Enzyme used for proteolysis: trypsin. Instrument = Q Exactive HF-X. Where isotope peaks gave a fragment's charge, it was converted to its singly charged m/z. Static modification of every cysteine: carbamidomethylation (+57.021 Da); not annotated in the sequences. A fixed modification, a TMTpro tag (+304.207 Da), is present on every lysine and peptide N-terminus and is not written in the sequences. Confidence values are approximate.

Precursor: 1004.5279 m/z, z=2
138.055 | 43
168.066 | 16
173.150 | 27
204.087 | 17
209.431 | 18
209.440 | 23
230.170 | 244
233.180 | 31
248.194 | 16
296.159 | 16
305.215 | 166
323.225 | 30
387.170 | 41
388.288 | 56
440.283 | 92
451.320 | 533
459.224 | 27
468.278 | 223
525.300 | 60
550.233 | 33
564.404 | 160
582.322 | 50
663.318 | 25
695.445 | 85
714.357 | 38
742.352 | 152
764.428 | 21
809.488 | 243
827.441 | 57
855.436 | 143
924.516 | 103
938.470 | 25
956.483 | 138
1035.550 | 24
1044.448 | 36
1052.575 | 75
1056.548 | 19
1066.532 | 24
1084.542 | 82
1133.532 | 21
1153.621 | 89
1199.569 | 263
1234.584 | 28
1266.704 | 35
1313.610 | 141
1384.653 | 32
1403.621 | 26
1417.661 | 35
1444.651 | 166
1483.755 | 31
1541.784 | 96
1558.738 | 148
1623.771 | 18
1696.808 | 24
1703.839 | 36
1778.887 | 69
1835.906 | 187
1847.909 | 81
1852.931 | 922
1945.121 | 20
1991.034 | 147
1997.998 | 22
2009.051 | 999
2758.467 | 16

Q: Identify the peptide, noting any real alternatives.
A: YGGCLTQDNMIK
Assignment confidence: very strong, 99%

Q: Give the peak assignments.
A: y1 at 451.320 | b8 at 1199.569 | y4 at 809.488 | b1 at 468.278 | b10 at 1444.651 | intact tag at 305.215 | y2 at 564.404 | b4 at 742.352 | b5 at 855.436 | b9 at 1313.610 | b6 at 956.483 | y5 at 924.516 | a1 at 440.283 | y7 at 1153.621 | y3 at 695.445 | b7 at 1084.542 | y6 at 1052.575 | b2 at 525.300 | a5 at 827.441 | b3 at 582.322 | a4 at 714.357 | y8 at 1266.704 | y10 at 1483.755 | b6-18 at 938.470 | b7-18 at 1066.532 | y6-17 at 1035.550 | a7 at 1056.548

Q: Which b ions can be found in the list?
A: b1, b2, b3, b4, b5, b6, b7, b8, b9 and b10.

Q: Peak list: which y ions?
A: y1, y2, y3, y4, y5, y6, y7, y8 and y10.

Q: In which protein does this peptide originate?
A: Protein-glutamine gamma-glutamyltransferase 2 (TGM2, A0A9F3QUC0), residues 490 to 501.